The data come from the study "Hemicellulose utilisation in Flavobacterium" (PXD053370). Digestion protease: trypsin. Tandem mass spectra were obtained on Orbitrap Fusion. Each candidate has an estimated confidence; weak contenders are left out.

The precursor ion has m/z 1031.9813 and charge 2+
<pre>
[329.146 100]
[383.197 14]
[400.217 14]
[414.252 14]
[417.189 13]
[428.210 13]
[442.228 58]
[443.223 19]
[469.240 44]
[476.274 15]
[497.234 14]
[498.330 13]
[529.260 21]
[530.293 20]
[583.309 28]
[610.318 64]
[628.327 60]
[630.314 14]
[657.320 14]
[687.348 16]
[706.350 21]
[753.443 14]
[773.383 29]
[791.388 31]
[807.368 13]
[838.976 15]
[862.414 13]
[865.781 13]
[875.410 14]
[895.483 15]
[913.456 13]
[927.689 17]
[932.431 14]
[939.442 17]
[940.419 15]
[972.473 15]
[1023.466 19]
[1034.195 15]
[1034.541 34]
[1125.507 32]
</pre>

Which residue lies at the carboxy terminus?
The residue is lysine (K).

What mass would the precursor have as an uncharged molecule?
Taking the proton mass 1.00728 off the m/z and then multiplying by 2 gives 2061.948 Da.

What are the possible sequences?
AQEISVYFGEFSDNDITK (0.99)

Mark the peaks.
y4: 476.274
y8: 939.442
y10 +GE: 1125.507
y16++: 932.431
b3 +AQE: 329.146
b4 +I: 442.228
b5 +S: 529.260
b6 +V: 628.327
b7 +Y: 791.388
b6-H2O: 610.318
b7-H2O: 773.383
prec-NH3++: 1023.466
internal SVYF: 497.234

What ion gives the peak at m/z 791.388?
The ion b7 gives the peak at m/z 791.388; it corresponds to the first 7 residues (AQEISVY), charge 1+.

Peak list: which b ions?
b3, b4, b5, b6 and b7.

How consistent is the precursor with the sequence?
Theoretical m/z = 1031.9838, thus error = -2.5 ppm.

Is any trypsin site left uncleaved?
It has none.